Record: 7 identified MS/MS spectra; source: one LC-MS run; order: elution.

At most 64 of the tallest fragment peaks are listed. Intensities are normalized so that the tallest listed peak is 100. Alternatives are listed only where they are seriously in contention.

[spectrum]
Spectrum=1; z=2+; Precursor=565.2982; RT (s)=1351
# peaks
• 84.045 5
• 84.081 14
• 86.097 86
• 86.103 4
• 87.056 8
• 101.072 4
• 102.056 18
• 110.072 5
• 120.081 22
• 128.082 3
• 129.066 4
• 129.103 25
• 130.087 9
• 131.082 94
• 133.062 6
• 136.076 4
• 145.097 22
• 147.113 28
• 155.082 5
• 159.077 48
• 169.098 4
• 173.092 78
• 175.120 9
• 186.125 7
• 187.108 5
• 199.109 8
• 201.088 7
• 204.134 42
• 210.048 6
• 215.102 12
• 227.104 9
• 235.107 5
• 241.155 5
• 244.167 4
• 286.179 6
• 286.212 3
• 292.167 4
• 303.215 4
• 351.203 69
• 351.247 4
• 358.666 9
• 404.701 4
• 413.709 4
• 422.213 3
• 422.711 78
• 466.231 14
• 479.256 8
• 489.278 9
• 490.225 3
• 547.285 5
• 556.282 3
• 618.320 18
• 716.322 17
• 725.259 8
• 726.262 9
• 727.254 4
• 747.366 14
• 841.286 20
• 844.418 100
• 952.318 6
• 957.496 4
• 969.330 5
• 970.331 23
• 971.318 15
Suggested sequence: TAIPEEGERK, almost certain, 99%
Marked peaks: 84.045: E-H2O immonium, 84.081: K-NH3 immonium, 86.097: L/I immonium, 102.056: E immonium, 129.103: y1-H2O, 130.087: y1-NH3, 145.097: a2, 147.113: y1, 155.082: b2-H2O, 173.092: b2, 199.109: internal PE-CO, 227.104: internal PE, 286.179: b3, 303.215: y2, 413.709: y7-H2O^2, 422.711: y7^2, 479.256: y8^2, 489.278: y4, 618.320: y5, 747.366: y6, 844.418: y7, 957.496: y8

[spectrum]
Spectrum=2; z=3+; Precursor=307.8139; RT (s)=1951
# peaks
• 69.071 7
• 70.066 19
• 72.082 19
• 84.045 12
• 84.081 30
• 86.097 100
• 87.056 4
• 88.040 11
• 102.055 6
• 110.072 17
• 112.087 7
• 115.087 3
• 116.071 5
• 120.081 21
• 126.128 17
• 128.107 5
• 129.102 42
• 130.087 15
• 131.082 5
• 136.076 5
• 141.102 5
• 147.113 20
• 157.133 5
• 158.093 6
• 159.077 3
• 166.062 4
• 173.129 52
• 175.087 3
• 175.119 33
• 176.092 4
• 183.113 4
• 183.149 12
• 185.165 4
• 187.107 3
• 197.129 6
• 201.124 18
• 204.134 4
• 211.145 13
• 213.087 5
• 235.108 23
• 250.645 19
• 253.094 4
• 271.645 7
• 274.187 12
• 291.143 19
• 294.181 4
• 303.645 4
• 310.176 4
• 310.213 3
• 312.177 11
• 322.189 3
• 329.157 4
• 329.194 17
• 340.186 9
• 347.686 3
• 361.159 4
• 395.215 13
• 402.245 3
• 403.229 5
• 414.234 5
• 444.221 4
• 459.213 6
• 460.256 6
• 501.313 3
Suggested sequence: SIDFM(+15.99)HR, almost certain, 99%
Marked peaks: 86.097: L/I immonium, 88.040: D immonium, 110.072: H immonium, 112.087: R-NH3 immonium, 120.081: F immonium, 158.093: y1-NH3, 173.129: a2, 175.119: y1, 183.113: b2-H2O, 201.124: b2, 271.645: y4-CH4SO^2, 303.645: y4^2, 312.177: y2, 329.157: y5-CH4SO^2, 361.159: y5^2, 395.215: y3-CH4SO, 459.213: y3

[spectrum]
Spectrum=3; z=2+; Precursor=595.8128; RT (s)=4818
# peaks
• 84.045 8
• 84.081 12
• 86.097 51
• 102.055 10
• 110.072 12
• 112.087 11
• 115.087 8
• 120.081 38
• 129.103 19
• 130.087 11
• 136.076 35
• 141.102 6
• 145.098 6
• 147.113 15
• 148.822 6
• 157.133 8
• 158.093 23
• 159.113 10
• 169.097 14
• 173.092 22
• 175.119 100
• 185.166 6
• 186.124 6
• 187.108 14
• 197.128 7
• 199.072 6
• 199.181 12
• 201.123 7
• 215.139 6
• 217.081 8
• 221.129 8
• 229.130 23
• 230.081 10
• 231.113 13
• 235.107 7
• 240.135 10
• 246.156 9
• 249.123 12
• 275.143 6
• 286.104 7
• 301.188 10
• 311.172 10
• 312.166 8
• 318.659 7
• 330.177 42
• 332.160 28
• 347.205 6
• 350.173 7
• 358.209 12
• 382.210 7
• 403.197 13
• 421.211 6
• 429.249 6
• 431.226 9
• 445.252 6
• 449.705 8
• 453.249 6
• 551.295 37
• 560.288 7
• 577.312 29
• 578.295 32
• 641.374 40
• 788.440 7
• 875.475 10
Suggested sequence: VSESFPVVGNR, almost certain, 99%
Marked peaks: 84.045: E-H2O immonium, 102.055: E immonium, 112.087: R-NH3 immonium, 120.081: F immonium, 158.093: y1-NH3, 159.113: a2, 169.097: b2-H2O, 175.119: y1, 187.108: b2, 332.160: internal SFP, 445.252: y4, 641.374: y6, 788.440: y7, 875.475: y8

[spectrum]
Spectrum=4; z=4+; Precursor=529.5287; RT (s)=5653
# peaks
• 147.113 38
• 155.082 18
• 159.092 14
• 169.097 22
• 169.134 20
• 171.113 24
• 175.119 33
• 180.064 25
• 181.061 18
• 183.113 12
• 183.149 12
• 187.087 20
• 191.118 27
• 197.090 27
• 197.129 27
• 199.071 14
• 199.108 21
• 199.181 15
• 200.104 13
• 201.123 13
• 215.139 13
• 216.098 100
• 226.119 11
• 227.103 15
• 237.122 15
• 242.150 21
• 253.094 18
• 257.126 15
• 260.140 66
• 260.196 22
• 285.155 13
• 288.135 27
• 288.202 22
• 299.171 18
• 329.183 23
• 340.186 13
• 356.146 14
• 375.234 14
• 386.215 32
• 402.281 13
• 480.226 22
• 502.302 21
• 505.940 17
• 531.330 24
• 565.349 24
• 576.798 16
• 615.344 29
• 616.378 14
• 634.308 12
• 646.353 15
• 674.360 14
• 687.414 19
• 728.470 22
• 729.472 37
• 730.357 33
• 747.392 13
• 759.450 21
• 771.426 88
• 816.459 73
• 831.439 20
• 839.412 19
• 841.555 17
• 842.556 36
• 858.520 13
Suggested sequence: TPGPTPAIIDHDSTFYVRK, highly likely, 90%
Marked peaks: 147.113: y1, 171.113: a2, 199.108: b2, 402.281: y3, 565.349: y4, 576.798: y9^2, 634.308: y10^2, 747.392: y12^2, 831.439: y14^2
Another precursor seems to contribute: SQIILGNLAK (2+), giving 216.098: b2, 329.183: b3, 502.302: y5, 728.470: y7, 841.555: y8

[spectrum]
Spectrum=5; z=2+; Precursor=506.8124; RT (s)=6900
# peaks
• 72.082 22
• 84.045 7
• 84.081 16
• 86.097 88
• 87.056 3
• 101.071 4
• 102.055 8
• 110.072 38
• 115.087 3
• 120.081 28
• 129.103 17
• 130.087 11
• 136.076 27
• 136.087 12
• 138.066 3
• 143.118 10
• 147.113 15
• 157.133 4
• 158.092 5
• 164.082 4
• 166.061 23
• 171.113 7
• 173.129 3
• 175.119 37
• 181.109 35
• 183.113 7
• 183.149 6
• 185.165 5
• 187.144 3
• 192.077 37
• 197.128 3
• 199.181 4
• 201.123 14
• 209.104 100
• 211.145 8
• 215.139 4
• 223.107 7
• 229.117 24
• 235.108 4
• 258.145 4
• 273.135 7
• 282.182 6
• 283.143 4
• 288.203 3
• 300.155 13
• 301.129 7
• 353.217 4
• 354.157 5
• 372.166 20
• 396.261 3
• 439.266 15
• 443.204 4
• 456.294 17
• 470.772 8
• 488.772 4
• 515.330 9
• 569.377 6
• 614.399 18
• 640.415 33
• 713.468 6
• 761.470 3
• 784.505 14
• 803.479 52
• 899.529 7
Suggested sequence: LDAVVNLIR, almost certain, 99%
Marked peaks: 72.082: V immonium, 86.097: L/I immonium, 87.056: N immonium, 158.092: y1-NH3, 175.119: y1, 201.123: a2, 229.117: b2, 288.203: y2, 300.155: b3, 515.330: y4, 614.399: y5, 713.468: y6, 784.505: y7, 899.529: y8

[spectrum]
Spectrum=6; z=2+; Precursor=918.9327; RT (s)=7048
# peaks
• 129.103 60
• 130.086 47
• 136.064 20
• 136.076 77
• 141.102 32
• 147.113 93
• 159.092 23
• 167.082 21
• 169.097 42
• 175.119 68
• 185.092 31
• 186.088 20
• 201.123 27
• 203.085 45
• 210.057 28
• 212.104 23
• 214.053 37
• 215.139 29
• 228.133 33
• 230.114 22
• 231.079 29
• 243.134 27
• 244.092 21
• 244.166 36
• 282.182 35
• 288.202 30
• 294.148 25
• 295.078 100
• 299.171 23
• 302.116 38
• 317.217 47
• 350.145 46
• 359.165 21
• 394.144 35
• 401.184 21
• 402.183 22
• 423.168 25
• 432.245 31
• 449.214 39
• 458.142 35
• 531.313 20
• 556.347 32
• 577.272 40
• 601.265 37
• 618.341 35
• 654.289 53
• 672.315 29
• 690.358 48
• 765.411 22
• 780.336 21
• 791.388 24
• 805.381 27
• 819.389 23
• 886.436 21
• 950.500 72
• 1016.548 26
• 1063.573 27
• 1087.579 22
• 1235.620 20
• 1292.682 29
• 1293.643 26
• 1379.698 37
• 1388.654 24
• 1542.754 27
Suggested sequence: M(+15.99)M(+15.99)YSTQIGQFSVDGIK, almost certain, 99%
Marked peaks: 129.103: y1-H2O, 130.086: y1-NH3, 136.076: Y immonium, 147.113: y1, 231.079: b2-CH4SO, 295.078: b2, 299.171: internal QIG, 317.217: y3, 394.144: b3-CH4SO, 432.245: y4, 458.142: b3, 531.313: y5, 618.341: y6, 690.358: y13^2, 765.411: y7, 950.500: y9, 1063.573: y10, 1292.682: y12, 1379.698: y13, 1542.754: y14

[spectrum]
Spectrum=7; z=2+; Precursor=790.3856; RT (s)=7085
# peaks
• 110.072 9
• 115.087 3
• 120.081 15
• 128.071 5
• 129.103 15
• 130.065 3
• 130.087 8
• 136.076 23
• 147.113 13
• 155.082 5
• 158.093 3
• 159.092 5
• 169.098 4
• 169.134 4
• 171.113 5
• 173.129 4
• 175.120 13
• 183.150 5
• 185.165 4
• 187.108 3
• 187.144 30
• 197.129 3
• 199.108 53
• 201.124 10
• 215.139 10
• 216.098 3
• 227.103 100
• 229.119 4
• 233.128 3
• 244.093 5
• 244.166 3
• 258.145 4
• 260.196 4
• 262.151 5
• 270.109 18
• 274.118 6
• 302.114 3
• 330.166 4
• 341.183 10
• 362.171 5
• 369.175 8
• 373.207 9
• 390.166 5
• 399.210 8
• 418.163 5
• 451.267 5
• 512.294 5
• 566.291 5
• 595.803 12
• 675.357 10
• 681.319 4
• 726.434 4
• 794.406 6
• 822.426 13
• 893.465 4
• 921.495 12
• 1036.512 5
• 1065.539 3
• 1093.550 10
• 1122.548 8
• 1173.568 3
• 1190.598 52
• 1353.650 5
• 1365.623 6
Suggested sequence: TIDQGGDVLDDYIR, almost certain, 99%
Marked peaks: 136.076: Y immonium, 158.093: y1-NH3, 175.120: y1, 187.144: a2, 197.129: b2-H2O, 215.139: b2, 330.166: b3, 451.267: y3, 566.291: y4, 681.319: y5, 794.406: y6, 893.465: y7, 1065.539: y9, 1122.548: y10, 1365.623: y12

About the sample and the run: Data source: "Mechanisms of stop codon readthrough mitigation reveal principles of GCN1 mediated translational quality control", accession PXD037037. The study covers Caenorhabditis elegans and Homo sapiens. Digestion: trypsin. The mass spectrometer used was Q Exactive HF, with HCD as the fragmentation method.